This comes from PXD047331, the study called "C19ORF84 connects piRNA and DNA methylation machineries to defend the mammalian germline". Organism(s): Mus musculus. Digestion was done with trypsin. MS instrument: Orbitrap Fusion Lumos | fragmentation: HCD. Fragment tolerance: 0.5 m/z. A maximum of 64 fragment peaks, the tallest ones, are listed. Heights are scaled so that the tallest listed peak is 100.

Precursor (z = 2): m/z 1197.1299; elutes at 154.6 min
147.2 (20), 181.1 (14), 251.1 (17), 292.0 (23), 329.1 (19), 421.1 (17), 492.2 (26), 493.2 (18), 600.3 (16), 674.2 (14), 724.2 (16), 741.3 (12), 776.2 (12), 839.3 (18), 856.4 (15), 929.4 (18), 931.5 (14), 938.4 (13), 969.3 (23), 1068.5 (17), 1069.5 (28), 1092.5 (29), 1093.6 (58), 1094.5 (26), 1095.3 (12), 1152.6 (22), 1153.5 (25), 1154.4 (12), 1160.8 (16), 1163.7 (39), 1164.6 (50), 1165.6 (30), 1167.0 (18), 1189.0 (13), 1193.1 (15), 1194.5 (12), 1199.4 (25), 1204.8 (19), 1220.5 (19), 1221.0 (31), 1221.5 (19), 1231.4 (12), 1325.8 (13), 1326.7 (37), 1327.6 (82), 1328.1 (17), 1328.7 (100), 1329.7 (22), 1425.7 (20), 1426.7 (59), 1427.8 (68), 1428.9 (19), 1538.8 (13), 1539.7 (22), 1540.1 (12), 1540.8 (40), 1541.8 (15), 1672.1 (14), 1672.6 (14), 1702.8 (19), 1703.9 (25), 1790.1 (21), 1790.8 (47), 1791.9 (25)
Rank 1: YQEALSYLVYAYQSNAGLLVK - fairly confident
Mods: none; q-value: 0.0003; Protein: Ubiquitin carboxyl-terminal hydrolase 28 (Usp28, Q5I043); Protein positions: 888-908; Organism: Mus musculus; Order not shown by the fragments: Y1-Q2, L5-Y7, Q13-N15, A16-V20
Matched peaks:
147.2 20 y1
181.1 14 ?
251.1 17 ?
292.0 23 b2
329.1 19 ?
421.1 17 b3
492.2 26 b4
493.2 18 ?
600.3 16 y6
674.2 14 b6-H2O
724.2 16 ?
741.3 12 ?
776.2 12 ?
839.3 18 ?
856.4 15 ?
929.4 18 y9
931.5 14 ?
938.4 13 ?
969.3 23 ?
1068.5 17 ?
1069.5 28 ?
1092.5 29 y10
1093.6 58 ?
1094.5 26 ?
1095.3 12 ?
1152.6 22 ?
1153.5 25 ?
1154.4 12 ?
1160.8 16 ?
1163.7 39 y11
1164.6 50 ?
1165.6 30 ?
1167.0 18 ?
1189.0 13 ?
1193.1 15 ?
1194.5 12 ?
1199.4 25 ?
1204.8 19 ?
1220.5 19 ?
1221.0 31 ?
1221.5 19 ?
1231.4 12 ?
1325.8 13 ?
1326.7 37 y12
1327.6 82 ?
1328.1 17 ?
1328.7 100 ?
1329.7 22 ?
1425.7 20 y13
1426.7 59 ?
1427.8 68 ?
1428.9 19 ?
1538.8 13 y14
1539.7 22 ?
1540.1 12 ?
1540.8 40 ?
1541.8 15 ?
1672.1 14 ?
1672.6 14 ?
1702.8 19 ?
1703.9 25 ?
1790.1 21 ?
1790.8 47 ?
1791.9 25 ?